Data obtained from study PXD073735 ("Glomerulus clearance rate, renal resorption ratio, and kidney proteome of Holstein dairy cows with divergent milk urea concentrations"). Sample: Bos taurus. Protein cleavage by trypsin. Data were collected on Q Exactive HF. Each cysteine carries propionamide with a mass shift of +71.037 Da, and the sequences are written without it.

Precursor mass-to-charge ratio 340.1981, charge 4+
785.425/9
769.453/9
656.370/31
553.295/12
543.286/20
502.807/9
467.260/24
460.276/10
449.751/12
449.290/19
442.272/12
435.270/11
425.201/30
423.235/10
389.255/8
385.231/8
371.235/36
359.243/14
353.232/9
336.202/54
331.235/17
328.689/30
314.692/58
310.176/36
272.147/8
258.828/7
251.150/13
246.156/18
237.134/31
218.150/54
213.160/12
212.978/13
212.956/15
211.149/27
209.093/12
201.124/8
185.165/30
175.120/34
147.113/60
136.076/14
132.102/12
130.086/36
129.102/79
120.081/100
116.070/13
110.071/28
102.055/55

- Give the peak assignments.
  147.11 y1 +K | 218.15 y2 +A | 331.24 y3 +I | 460.28 y4 +E | 543.29 b4 | 272.15 b4²⁺ | 656.37 b5 +I | 328.69 b5²⁺ | 769.45 b6 +L | 385.23 b6²⁺ | 449.75 b7²⁺ +E | 129.10 y1-H2O | 130.09 y1-NH3 | 201.12 y2-NH3 | 102.06 imm(E)

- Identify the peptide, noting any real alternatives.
  1. KREEILEEIAK	high, 99%

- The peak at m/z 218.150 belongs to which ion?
  Ion y2 is the peak at m/z 218.150: the last 2 residues (AK), charge 1+.

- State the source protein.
  RNA-binding protein 47 (RBM47, A0A3Q1LLQ5), residues 163 to 173 (not unique: other genes encoding it, 1).

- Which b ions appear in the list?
  b4, b5, b6 and b7.

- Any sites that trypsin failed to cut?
  It contains 2, located after K1 and R2.